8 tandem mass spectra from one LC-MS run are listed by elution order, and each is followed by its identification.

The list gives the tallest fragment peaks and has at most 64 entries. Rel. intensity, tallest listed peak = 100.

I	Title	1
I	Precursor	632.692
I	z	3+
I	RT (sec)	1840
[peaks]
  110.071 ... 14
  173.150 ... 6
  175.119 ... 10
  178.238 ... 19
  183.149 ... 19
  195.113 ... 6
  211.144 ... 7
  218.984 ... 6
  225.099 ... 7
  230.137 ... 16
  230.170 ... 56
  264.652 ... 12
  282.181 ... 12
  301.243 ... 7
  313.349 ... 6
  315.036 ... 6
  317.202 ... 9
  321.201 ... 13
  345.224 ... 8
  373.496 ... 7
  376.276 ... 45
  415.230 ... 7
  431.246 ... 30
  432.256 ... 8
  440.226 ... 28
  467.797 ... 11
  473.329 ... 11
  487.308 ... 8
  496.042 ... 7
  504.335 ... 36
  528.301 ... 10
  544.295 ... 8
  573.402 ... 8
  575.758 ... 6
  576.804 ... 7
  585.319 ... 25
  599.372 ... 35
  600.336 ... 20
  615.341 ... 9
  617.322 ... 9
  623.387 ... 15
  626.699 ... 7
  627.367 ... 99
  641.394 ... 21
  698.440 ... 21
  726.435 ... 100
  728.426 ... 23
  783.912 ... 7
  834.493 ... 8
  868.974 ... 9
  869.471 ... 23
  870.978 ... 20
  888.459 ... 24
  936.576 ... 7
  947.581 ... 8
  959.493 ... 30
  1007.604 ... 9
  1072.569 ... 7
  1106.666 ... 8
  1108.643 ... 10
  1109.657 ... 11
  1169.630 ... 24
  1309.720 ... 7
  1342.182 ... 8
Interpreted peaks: {"726.44": "b6", "627.37": "b5", "230.17": "intact tag", "376.28": "y1", "504.34": "y2", "599.37": "a5", "431.25": "b3", "959.49": "y6", "585.32": "y8++", "888.46": "y5", "1169.63": "y8", "728.43": "y4", "698.44": "a6", "641.39": "y3", "183.15": "int PI-CO", "623.39": "y3-H2O", "110.07": "imm H", "321.20": "y3++", "282.18": "int PIA", "528.30": "b4", "1007.60": "b9", "317.20": "b1", "487.31": "y2-NH3", "211.14": "int PI", "1072.57": "y7", "576.80": "y8-NH3++", "936.58": "b8", "225.10": "int SH"}
Sequence: (+229.16)-SGGPVVPIAC(+57.02)SHQK(+229.16) isolated at M+1 99%
Bonds covered: 12 of 13
Protein match: Guanylin (GUCA2A, A0ABI7ZAF9)

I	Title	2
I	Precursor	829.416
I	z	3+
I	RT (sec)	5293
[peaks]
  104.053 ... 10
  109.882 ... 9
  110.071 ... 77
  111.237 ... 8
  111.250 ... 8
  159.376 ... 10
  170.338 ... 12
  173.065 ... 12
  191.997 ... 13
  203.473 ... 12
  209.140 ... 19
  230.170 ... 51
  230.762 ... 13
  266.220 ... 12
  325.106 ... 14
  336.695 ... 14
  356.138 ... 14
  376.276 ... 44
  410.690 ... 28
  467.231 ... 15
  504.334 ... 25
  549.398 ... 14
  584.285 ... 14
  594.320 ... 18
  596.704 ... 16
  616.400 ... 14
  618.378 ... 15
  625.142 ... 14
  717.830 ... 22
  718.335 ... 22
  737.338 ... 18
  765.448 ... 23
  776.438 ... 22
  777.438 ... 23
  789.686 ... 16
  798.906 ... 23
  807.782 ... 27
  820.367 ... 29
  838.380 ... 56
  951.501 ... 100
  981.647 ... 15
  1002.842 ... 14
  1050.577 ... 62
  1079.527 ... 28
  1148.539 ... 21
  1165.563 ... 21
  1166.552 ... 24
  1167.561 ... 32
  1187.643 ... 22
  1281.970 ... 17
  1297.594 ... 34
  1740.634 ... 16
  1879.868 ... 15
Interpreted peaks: {"951.50": "y6", "110.07": "imm H", "1050.58": "y7", "838.38": "b6", "230.17": "intact tag", "376.28": "y1", "1297.59": "b10", "1167.56": "b9 13C", "820.37": "b6-H2O", "1079.53": "b8", "504.33": "y2", "1166.55": "b9", "765.45": "y4", "1187.64": "y8", "718.34": "b11++ 13C", "717.83": "b11++", "1148.54": "b9-H2O", "594.32": "y8++", "737.34": "b5", "618.38": "y3", "356.14": "int SMH", "104.05": "imm M"}
Sequence: (+229.16)-DSSMSTIQSMHVGEFNQK(+229.16) isolated at M+2 99%
Bonds covered: 11 of 17
Protein match: Solute carrier family 12 member 1 (SLC12A1, A0ABI7XXG8)

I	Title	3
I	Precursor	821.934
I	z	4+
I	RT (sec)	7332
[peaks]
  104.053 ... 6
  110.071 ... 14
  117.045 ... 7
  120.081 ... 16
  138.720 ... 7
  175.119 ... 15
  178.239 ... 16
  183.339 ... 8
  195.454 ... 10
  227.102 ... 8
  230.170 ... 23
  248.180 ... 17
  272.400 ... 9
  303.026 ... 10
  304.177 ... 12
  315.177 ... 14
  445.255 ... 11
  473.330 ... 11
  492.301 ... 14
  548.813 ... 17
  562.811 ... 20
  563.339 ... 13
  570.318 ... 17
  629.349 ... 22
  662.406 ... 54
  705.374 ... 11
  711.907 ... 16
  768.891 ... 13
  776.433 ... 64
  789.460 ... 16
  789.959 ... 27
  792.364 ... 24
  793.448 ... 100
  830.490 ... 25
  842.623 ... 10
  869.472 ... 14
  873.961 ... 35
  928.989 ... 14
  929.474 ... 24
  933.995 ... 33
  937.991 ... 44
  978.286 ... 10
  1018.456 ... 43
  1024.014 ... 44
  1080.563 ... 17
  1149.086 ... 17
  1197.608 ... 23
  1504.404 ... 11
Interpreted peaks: {"793.45": "b5", "662.41": "b4", "1024.01": "y20++", "937.99": "y18++", "873.96": "y17++", "929.47": "y18-NH3++", "230.17": "intact tag", "1197.61": "y23++", "629.35": "y6", "562.81": "b8++", "1080.56": "y21++", "1149.09": "y22++", "175.12": "y1", "928.99": "y18-H2O++", "315.18": "y6++", "110.07": "imm H", "492.30": "b2", "768.89": "y15++", "563.34": "b3", "705.37": "b11++", "445.26": "int PPHI", "104.05": "imm M"}
Sequence: (+229.16)-YVAVMPPHIGDQPLTGAYSVTLDGRGPSR isolated at M+1 90%
Bonds covered: 13 of 28
Protein match: NAD(P)-binding domain-containing protein (BLVRB, A0ABI8AMX9)

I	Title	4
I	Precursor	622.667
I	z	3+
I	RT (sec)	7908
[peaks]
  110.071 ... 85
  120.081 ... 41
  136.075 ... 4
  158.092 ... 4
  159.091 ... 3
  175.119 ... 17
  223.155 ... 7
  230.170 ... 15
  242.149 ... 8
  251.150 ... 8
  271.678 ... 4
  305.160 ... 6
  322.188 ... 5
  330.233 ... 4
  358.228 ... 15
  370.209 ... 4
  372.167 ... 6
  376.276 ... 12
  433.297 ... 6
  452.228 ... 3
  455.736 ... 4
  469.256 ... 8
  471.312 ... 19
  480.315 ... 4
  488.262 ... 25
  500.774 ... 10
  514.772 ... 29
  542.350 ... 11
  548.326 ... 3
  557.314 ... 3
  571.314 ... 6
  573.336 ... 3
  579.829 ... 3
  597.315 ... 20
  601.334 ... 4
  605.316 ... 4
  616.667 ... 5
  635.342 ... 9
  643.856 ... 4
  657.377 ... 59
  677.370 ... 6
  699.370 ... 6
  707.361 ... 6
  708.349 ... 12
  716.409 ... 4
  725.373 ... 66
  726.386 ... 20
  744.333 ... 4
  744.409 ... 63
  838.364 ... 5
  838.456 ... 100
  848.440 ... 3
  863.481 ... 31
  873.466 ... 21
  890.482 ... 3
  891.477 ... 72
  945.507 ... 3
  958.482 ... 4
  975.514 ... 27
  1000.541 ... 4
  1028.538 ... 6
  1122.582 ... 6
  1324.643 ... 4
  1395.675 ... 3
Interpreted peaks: {"838.46": "y6", "110.07": "imm H", "891.48": "b6", "725.37": "y5", "744.41": "b5", "657.38": "b4", "120.08": "imm F", "863.48": "a6", "514.77": "b7++", "975.51": "y7", "488.26": "y7++", "873.47": "b6-H2O", "597.32": "y4", "471.31": "b2", "175.12": "y1", "358.23": "b1", "230.17": "intact tag", "708.35": "y5-NH3", "542.35": "b3", "635.34": "b9++", "469.26": "y3", "242.15": "int LQ", "251.15": "int HL", "223.16": "int HL-CO", "372.17": "int SFH", "305.16": "y2-NH3", "1028.54": "b7", "699.37": "b10++", "571.31": "b8++", "1122.58": "y8", "616.67": "precursor-H2O+++", "322.19": "y2", "716.41": "a5", "1324.64": "y10", "158.09": "y1-NH3", "330.23": "a1", "958.48": "y7-NH3", "1000.54": "a7", "605.32": "y9++", "370.21": "int LQQ", "1395.68": "y11", "452.23": "y3-NH3"}
Sequence: (+229.16)-QLADSFHLQQFFR 99%
Bonds covered: 12 of 12
Protein match: Spectrin alpha, non-erythrocytic 1 (SPTAN1, A0ABI8AFI9)

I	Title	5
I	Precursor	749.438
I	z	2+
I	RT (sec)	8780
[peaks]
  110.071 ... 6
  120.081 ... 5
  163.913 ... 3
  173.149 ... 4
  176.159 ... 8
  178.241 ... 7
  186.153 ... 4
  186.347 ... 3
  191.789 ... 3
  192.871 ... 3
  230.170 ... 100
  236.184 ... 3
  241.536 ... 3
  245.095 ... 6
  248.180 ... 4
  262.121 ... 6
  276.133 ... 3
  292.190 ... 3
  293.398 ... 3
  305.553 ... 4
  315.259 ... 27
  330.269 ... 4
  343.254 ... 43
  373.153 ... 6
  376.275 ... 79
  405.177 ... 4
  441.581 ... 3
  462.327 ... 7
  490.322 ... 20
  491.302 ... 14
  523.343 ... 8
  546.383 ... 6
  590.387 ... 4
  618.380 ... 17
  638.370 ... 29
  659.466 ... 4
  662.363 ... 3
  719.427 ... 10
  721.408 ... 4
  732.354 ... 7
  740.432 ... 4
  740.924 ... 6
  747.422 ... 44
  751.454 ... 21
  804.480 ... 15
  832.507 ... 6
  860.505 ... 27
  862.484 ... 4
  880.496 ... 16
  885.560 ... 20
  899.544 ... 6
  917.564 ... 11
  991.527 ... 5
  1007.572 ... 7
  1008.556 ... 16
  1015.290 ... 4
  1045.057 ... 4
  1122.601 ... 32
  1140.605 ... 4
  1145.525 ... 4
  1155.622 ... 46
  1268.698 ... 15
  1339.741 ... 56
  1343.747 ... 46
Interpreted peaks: {"230.17": "intact tag", "376.28": "y1", "1155.62": "y7", "747.42": "b4", "343.25": "b1", "1122.60": "b7", "638.37": "y3", "315.26": "a1", "860.51": "b5", "751.45": "y4", "490.32": "b2", "618.38": "b3", "880.50": "y5", "1008.56": "y6", "491.30": "y2", "719.43": "a4", "1007.57": "b6", "462.33": "a2", "832.51": "a5", "740.92": "precursor-NH3++", "120.08": "imm F", "991.53": "y6-NH3", "740.43": "precursor-H2O++", "862.48": "y5-H2O", "405.18": "int FQE", "590.39": "a3", "276.13": "int FQ"}
Sequence: (+229.16)-IFQEIFDK(+229.16) 99%
Bonds covered: 7 of 7
Protein match: Isocitrate dehydrogenase [NADP] (IDH2, A0ABI7YM89)

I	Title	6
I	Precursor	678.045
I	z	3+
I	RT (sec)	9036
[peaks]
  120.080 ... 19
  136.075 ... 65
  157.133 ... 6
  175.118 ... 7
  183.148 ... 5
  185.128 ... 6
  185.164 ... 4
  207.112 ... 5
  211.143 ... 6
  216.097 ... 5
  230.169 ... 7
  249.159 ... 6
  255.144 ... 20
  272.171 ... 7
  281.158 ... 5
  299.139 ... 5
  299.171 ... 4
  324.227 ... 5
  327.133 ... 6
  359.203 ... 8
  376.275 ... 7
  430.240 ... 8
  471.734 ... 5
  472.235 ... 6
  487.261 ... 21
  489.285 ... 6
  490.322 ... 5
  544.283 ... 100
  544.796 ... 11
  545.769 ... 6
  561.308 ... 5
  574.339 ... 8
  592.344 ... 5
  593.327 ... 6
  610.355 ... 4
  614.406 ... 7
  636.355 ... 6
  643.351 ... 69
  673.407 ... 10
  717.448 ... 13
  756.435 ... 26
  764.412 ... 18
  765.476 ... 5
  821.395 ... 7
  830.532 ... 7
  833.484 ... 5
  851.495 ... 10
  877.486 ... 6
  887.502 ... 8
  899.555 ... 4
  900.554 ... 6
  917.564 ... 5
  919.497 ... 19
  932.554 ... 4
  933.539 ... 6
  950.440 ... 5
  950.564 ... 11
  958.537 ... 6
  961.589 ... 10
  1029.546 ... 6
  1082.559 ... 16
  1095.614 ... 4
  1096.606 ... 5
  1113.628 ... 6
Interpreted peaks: {"544.28": "y6", "643.35": "y7", "136.08": "imm Y", "756.44": "y8", "487.26": "y5", "255.14": "y2-NH3", "919.50": "y9", "1082.56": "y10", "950.56": "b10", "851.50": "b9", "430.24": "y4", "359.20": "y3", "272.17": "y2", "175.12": "y1", "185.13": "b2", "593.33": "b6-NH3", "933.54": "b10-NH3", "327.13": "int YY", "211.14": "int PL", "1113.63": "b11", "157.13": "a2", "216.10": "int NT", "299.14": "int YY-CO", "324.23": "int PLI", "281.16": "b3-H2O", "833.48": "b9-H2O", "183.15": "int PL-CO", "1096.61": "b11-NH3", "207.11": "y4-NH3++", "592.34": "b6-H2O", "932.55": "b10-H2O", "1095.61": "b11-H2O", "299.17": "b3", "610.36": "b6"}
Sequence: LANTPLIAGVYYIVGGASPR 99%
Bonds covered: 14 of 19
Protein match: N-acylethanolamine-hydrolyzing acid amidase (NAAA, A0ABI7X3X2)

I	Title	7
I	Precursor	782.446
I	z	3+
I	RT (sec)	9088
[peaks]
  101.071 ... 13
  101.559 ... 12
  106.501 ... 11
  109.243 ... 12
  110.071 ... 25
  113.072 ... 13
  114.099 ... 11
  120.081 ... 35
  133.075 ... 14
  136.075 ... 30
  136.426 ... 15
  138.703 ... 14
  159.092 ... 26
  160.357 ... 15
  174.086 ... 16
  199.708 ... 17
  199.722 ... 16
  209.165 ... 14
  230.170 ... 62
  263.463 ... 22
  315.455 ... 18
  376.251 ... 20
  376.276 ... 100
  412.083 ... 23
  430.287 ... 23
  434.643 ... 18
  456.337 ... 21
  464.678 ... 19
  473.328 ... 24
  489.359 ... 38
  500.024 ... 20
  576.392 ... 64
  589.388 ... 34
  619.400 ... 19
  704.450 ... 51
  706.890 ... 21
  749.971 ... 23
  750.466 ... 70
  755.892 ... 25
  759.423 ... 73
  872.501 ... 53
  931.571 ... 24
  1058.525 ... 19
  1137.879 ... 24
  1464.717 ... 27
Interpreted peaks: {"376.28": "y1", "759.42": "b5", "576.39": "y3", "230.17": "intact tag", "872.50": "b6", "704.45": "y4", "489.36": "y2", "931.57": "y6", "430.29": "b2", "101.07": "imm Q"}
Sequence: (+229.16)-SLSQNIQDALNNLQSIK(+229.16) isolated at M+1 98%
Bonds covered: 8 of 16
Protein match: Vitellogenin domain-containing protein (APOB, A0ABI7X5H2)

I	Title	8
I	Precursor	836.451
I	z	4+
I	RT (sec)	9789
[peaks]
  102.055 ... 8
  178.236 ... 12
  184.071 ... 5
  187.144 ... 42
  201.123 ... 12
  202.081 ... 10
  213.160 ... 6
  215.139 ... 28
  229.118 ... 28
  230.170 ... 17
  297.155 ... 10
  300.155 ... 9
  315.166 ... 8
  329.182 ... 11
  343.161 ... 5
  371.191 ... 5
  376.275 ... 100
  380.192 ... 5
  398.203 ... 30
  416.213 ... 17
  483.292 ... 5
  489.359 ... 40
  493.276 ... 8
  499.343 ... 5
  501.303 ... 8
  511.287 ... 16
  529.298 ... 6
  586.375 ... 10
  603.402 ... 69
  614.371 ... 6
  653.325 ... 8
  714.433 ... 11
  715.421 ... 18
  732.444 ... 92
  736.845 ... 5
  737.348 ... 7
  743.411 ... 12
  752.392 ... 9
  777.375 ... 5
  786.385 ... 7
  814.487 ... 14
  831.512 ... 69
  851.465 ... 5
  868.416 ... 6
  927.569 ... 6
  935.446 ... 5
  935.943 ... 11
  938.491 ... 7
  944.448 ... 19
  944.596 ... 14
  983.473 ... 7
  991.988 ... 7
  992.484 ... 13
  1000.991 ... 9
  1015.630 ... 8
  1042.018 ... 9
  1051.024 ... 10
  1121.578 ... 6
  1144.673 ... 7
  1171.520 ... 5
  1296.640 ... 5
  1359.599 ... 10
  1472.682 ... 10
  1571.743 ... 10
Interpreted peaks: {"376.28": "y1", "732.44": "y4", "603.40": "y3", "831.51": "y5", "187.14": "a2", "489.36": "y2", "398.20": "b4-H2O", "215.14": "b2", "229.12": "int DL", "944.45": "b19++", "715.42": "y4-NH3", "416.21": "b4", "230.17": "intact tag", "511.29": "b5-H2O", "944.60": "y6", "814.49": "y5-NH3", "992.48": "b20-NH3++", "201.12": "int SI", "935.94": "b19-NH3++", "714.43": "y4-H2O", "329.18": "b3", "586.38": "y3-NH3", "202.08": "int NS", "297.16": "int LNS-H2O", "300.16": "int VEA", "1000.99": "b20++", "1042.02": "b21-NH3++", "1015.63": "y7", "102.06": "imm E", "315.17": "int LNS", "501.30": "a5", "1144.67": "y8", "991.99": "b20-H2O++", "213.16": "int LV", "927.57": "y6-NH3", "529.30": "b5", "184.07": "int NS-H2O", "343.16": "int VEN", "935.45": "b19-H2O++"}
Sequence: TLNSISTSTDAASVVHSTDLVVEAIVENLK(+229.16) 90%
Bonds covered: 14 of 29
Protein match: 3-hydroxyacyl-CoA dehydrogenase (HADH, A0ABI7YAW0)

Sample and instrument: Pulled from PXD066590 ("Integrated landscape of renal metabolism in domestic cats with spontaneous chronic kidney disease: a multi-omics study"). The sample originates from Felis catus. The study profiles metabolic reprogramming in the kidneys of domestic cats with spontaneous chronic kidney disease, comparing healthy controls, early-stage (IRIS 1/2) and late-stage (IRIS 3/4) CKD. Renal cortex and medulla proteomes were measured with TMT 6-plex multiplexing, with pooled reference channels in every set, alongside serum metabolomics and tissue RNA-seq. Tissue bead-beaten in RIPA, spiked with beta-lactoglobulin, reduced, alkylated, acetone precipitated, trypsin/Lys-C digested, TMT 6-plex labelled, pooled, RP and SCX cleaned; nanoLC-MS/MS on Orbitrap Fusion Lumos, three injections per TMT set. The sample: material: kidney medulla. The digest was prepared with trypsin. The mass spectrometer was Orbitrap Fusion Lumos.